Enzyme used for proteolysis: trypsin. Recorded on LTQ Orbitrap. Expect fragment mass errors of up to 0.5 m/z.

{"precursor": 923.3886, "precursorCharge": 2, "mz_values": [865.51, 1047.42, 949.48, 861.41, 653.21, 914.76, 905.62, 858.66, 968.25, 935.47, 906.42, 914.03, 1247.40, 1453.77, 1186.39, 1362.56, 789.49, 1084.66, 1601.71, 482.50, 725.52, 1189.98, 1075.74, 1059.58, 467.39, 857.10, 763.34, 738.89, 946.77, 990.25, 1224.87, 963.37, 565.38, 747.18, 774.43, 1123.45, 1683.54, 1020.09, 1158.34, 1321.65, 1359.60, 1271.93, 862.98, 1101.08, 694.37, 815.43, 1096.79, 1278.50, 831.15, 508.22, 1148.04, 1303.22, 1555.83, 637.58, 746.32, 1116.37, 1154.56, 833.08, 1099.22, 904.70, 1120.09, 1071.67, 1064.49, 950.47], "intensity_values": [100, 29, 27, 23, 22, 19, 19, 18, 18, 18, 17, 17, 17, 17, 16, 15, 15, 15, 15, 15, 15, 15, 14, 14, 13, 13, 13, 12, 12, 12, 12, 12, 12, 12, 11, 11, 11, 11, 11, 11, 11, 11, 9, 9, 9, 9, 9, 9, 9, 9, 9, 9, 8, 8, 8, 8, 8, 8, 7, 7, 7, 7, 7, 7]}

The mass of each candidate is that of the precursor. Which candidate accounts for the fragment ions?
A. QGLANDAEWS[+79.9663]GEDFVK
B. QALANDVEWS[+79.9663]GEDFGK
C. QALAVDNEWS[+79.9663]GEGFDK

Which one? A, QGLANDAEWS[+79.9663]GEDFVK. Matched b and y ions by option: 11 for A, 0 for B and 0 for C.

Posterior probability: 99%
Annotation:
mz,ion
508.22,y4
694.37,y6
861.41,y7
1047.42,y8
1247.40,y10
1362.56,y11
738.89,y12^2+
774.43,y13^2+
831.15,y14^2+
763.34,y7-98
949.48,y8-98
725.52,y13-98^2+
1601.71,b15-98
950.47,y8-98 isotope